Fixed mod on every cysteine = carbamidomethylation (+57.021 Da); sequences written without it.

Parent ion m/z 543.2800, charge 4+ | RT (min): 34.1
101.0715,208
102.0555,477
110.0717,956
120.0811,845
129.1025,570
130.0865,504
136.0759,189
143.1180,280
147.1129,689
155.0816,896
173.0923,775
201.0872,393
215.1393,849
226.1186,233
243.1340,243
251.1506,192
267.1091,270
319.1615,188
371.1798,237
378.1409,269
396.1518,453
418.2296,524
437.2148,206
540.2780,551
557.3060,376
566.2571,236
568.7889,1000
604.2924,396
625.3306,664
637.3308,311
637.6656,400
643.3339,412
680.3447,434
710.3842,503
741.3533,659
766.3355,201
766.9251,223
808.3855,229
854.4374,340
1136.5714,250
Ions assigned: y11 2+ at 568.7889 | imm(H) at 110.0717 | internal GP at 155.0816 | y1 at 147.1129 | y12 2+ at 625.3306 | y7 at 741.3533 | y1-H2O at 129.1025 | y10 2+ at 540.2780 | y4 at 418.2296 | y1-NH3 at 130.0865 | y14 2+ at 710.3842 | imm(E) at 102.0555 | internal EEH at 396.1518 | y18 3+ at 643.3339 | y6 at 604.2924 | y16 3+ at 557.3060 | y8 at 854.4374 | internal EH at 267.1091 | internal EEH-H2O at 378.1409 | y11 at 1136.5714 | y7 2+ at 371.1798 | internal PQ at 226.1186 | y15 2+ at 766.9251 | imm(Q) at 101.0715 | internal EHLG at 437.2148 | internal HL at 251.1506 | y3 at 319.1615
Interpretation: [Acetyl]-AEEEHLGILGPQLHADVGDK (confidence 90%)
Mods: acetylation on the N-terminus
Calculated monoisotopic mass: 2169.0702 Da
Precursor error: +9.5 ppm
Intensity explained: 69%
Order taken from the database: A1-E2, G7-I8, P11-Q12, A15-D16, G18-D19

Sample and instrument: Taxon: Homo sapiens. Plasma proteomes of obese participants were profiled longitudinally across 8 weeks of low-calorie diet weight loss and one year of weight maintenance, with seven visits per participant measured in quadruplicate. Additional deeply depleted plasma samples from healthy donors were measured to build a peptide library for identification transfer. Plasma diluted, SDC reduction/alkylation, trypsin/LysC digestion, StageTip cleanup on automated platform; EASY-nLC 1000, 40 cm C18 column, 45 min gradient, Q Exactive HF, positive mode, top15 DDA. The sample: material: blood plasma. The protease here was trypsin. Peptides were fragmented with HCD.